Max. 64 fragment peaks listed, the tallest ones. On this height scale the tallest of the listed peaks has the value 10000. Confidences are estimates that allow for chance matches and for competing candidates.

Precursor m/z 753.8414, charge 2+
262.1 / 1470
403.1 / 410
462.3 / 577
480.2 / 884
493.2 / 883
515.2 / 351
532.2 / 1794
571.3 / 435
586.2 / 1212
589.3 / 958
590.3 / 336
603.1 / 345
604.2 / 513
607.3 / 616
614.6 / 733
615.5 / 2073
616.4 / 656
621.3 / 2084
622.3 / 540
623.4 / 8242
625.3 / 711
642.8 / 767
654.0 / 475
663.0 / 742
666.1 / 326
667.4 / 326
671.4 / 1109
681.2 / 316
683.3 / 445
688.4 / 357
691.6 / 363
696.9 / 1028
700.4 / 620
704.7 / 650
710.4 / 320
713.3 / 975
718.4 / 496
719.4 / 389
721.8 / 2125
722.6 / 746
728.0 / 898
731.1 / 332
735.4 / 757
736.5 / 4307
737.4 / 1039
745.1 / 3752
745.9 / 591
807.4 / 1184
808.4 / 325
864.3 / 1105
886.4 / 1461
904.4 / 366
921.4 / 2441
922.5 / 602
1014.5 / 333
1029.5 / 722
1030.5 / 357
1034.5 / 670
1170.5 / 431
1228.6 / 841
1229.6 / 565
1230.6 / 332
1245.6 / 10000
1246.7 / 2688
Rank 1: NM[Oxidation]PNLNADQRNGF (prob. 99%)
Modifications: oxidation on M2
Chemical formula: C61H95N21O22S
Precursor mass error: +0.1 ppm
Bond coverage: 10 of 12
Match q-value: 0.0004
Protein: Immunoglobulin G-binding protein A (spa, P38507)
Residues: 52-64
Species: Staphylococcus aureus
What each peak is:
262.1 / 1470 b2
403.1 / 410 unknown
462.3 / 577 unknown
480.2 / 884 unknown
493.2 / 883 y4
515.2 / 351 unknown
532.2 / 1794 unknown
571.3 / 435 unknown
586.2 / 1212 b5
589.3 / 958 unknown
590.3 / 336 unknown
603.1 / 345 unknown
604.2 / 513 y5-NH3
607.3 / 616 unknown
614.6 / 733 unknown
615.5 / 2073 unknown
616.4 / 656 unknown
621.3 / 2084 y5
622.3 / 540 y5+i
623.4 / 8242 y11(2+)
625.3 / 711 unknown
642.8 / 767 unknown
654.0 / 475 unknown
663.0 / 742 unknown
666.1 / 326 unknown
667.4 / 326 unknown
671.4 / 1109 b12(2+)
681.2 / 316 unknown
683.3 / 445 b6-NH3
688.4 / 357 unknown
691.6 / 363 unknown
696.9 / 1028 y12(2+)
700.4 / 620 b6
704.7 / 650 unknown
710.4 / 320 unknown
713.3 / 975 unknown
718.4 / 496 y6-H2O
719.4 / 389 unknown
721.8 / 2125 unknown
722.6 / 746 unknown
728.0 / 898 unknown
731.1 / 332 unknown
735.4 / 757 unknown
736.5 / 4307 y6
737.4 / 1039 y6+i
745.1 / 3752 prec-H2O(2+)
745.9 / 591 unknown
807.4 / 1184 y7
808.4 / 325 y7+i
864.3 / 1105 unknown
886.4 / 1461 b8
904.4 / 366 y8-NH3
921.4 / 2441 y8
922.5 / 602 y8+i
1014.5 / 333 b9
1029.5 / 722 unknown
1030.5 / 357 unknown
1034.5 / 670 y9
1170.5 / 431 b10
1228.6 / 841 y11-NH3
1229.6 / 565 y11-NH3+i
1230.6 / 332 unknown
1245.6 / 10000 y11
1246.7 / 2688 y11+i

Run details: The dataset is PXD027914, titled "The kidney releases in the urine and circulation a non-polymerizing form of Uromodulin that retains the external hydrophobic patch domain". The sample comes from Homo sapiens. The sample: method: Orbitrap Fusion Lumos, chymotrypsin digest, CID. The peptides come from proteins digested with chymotrypsin. Fragmentation type: CID. Fragments were measured at unit resolution, so match them within 0.5 m/z.